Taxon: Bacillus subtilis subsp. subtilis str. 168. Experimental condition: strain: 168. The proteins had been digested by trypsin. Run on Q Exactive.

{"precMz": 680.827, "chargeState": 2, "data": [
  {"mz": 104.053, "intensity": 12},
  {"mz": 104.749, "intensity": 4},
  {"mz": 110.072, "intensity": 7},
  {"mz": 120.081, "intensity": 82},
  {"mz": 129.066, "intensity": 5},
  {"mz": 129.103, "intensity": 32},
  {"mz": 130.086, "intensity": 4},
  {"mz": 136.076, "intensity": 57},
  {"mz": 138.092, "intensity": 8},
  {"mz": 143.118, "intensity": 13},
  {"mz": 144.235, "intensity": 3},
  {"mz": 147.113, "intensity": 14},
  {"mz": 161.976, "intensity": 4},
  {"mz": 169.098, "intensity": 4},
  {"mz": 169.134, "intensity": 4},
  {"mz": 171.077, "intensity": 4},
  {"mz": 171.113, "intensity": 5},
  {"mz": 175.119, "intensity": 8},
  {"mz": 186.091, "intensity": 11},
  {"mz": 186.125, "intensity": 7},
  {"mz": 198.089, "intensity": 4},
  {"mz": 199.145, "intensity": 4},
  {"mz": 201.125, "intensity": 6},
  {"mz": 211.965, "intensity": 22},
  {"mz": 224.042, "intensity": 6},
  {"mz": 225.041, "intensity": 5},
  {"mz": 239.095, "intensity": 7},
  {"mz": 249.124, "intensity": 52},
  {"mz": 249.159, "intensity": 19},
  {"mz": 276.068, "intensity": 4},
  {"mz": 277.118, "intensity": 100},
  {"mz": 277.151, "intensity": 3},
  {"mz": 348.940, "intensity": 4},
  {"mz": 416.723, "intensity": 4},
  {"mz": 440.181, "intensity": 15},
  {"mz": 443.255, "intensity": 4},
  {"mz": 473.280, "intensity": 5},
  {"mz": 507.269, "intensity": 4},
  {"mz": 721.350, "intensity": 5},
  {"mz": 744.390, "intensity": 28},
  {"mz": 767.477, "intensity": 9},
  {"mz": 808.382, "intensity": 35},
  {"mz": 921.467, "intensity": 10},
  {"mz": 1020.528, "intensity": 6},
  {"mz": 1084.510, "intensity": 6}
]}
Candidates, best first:
#1 FEYISVDNM[Oxidation]VK | 99%
Modified residues: oxidation on M9; Chemical formula: C61H93N13O20S; Cleavages seen: 6 of 10; From protein: Peptidase T (pepT, P55179); Protein positions: 384-394; Species: Bacillus subtilis; Neutral mass: 1359.639 Da; Residues the ladder does not order: F1-E2, V6-D7, N8-V10
Annotated peaks: y1 at 147.113, y4 at 507.269, y6 at 721.350, y7 at 808.382, y8 at 921.467, b2 at 277.118, b3 at 440.181, y1-H2O at 129.103, y1-NH3 at 130.086, y7-CH4SO at 744.390, y9-CH4SO at 1020.528, a2 at 249.124, int. IS at 201.125, int. YI-CO at 249.159, int. YI at 277.151, immonium M at 104.053, immonium F at 120.081, immonium Y at 136.076